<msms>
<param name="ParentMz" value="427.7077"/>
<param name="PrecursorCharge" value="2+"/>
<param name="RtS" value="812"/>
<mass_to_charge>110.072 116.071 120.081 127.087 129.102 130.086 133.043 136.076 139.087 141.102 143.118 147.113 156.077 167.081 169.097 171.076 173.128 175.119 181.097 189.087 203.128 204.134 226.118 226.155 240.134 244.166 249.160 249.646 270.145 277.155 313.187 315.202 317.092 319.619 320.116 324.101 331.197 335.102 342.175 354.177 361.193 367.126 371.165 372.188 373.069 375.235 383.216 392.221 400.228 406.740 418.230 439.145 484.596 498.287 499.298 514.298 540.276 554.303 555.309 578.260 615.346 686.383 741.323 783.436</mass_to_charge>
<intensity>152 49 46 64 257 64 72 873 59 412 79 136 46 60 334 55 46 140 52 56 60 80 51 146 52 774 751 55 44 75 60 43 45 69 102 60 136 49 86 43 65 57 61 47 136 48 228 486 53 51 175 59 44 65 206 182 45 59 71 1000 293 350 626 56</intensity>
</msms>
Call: LYC[Carbamidomethyl]SSPK, 0.99
Chemical formula: C37H59N9O12S
Error: +0.5 ppm
Explained intensity: 52%
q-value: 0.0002
Source protein: Ammonium-dependent carbamoyl phosphate synthetase (A0A0F7ST74)
Protein positions: 1039-1045
Observed mass: 853.401 Da
Order not shown by the fragments: none
Interpreted peaks:
578.260 y5
136.076 immonium Y
244.166 y2
249.160 a2
741.323 y6
129.102 y1-H2O
418.230 y4
226.155 y2-H2O
331.197 y3
147.113 y1
277.155 b2
133.043 immonium C(cam)
130.086 y1-NH3
371.165 y6++
313.187 y3-H2O
324.101 int YC[Carbamidomethyl]
335.102 int C[Carbamidomethyl]SS
317.092 int C[Carbamidomethyl]SS-H2O

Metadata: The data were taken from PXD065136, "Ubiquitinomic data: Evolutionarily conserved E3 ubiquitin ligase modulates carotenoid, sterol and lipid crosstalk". This one is from Phaffia rhodozyma. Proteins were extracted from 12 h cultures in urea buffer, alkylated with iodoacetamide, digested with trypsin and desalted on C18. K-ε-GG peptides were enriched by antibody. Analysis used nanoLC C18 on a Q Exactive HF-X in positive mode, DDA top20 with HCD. Conditions of this sample: strain: CBS 6938; genotype: wild type; material: cells; time: 12 h culture; extract: K-ε-GG ubiquitin remnant peptide enrichment. Enzyme: trypsin. Which instrument and fragmentation? Q Exactive HF-X and HCD.